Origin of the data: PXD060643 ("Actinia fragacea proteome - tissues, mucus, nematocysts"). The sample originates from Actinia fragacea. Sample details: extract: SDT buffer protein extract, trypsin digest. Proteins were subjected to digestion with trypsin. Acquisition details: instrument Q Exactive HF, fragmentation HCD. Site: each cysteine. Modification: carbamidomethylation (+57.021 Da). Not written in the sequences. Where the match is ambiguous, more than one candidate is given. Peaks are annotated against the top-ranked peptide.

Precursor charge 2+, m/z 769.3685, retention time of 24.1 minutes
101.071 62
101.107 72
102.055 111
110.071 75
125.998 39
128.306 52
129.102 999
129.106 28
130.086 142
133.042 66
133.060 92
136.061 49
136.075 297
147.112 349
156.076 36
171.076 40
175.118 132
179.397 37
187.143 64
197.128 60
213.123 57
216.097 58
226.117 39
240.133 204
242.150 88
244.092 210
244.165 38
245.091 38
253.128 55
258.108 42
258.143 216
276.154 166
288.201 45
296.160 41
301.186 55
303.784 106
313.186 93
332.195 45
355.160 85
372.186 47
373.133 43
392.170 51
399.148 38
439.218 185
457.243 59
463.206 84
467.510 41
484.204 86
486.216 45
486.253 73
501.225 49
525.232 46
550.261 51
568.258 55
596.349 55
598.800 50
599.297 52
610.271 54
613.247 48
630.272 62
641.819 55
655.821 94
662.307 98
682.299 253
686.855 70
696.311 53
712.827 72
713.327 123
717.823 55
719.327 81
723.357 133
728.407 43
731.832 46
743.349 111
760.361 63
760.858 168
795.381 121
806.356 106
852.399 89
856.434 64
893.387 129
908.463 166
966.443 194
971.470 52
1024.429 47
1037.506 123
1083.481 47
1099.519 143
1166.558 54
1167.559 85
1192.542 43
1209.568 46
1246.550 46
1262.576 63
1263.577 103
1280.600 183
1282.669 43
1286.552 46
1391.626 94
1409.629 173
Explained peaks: 101.107 -> a1, 102.055 -> imm E, 129.102 -> y1-H2O, 130.086 -> y1-NH3, 136.075 -> imm Y, 147.112 -> y1, 216.097 -> int. EN-CO, 240.133 -> b2-H2O, 244.092 -> int. EN, 258.143 -> b2, 276.154 -> y2, 355.160 -> b3-NH3, 372.186 -> b3, 373.133 -> int. ENE, 439.218 -> y3, 484.204 -> b4-NH3, 486.216 -> int. NEEL, 501.225 -> b4, 550.261 -> b9++, 568.258 -> y4, 613.247 -> b5-NH3, 630.272 -> b5, 682.299 -> y5, 696.311 -> b11++, 743.349 -> b6, 760.361 -> prec-H2O++, 760.858 -> prec-NH3++, 795.381 -> y6, 856.434 -> b7, 908.463 -> y7, 1037.506 -> y8, 1099.519 -> b9, 1166.558 -> y9, 1262.576 -> b10, 1263.577 -> y10-NH3, 1280.600 -> y10, 1391.626 -> b11, 1409.629 -> y11
Possible peptides:
* KENEELINEYEK - high
PTMs: none
Precursor error: -5.4 ppm
Cleavages seen: 11 of 11
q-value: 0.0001
Measured neutral mass: 1536.722 Da
Specificity: one end was not made by the enzyme
Stretches of unproven order: none